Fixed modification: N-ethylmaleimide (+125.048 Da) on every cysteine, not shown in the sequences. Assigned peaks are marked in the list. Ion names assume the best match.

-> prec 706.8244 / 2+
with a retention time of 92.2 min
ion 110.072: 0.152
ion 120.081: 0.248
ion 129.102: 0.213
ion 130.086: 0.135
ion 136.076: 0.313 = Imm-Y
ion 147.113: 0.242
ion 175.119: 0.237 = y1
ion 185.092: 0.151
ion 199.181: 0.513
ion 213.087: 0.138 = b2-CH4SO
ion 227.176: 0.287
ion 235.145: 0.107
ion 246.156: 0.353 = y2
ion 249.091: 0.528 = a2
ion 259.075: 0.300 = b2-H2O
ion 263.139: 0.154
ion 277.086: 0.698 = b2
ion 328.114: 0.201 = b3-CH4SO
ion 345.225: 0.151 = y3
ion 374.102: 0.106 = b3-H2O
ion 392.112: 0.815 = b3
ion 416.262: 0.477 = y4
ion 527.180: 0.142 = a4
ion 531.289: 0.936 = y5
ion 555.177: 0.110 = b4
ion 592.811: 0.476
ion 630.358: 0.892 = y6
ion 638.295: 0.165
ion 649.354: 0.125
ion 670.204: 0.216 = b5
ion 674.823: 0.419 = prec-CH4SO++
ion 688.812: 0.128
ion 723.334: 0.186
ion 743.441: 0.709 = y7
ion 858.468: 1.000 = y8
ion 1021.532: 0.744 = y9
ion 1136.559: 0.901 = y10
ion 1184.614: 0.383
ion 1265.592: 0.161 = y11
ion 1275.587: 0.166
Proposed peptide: M(ox)EDYDLVDAVAR (0.99)
PTMs: oxidation on M1
Formula: C59H93N15O23S
Monoisotopic mass: 1411.6289 Da
Explained intensity: 73%
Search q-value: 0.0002
Protein match: asparaginase (CG-6428, Q9W4N6)
Location: 416-427
Protein's organism: Drosophila melanogaster
Neutral mass: 1411.634 Da
Stretches of unproven order: none

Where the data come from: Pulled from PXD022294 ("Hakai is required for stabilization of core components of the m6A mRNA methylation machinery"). Sample species: Drosophila melanogaster. Sample details: strain: S2R+; material: cells; silac mix: Hakai knockdown (heavy) vs lacZ control knockdown (light), forward. Proteins were proteolysed with trypsin. Instrument used: Q Exactive Plus. Fragmentation used: HCD.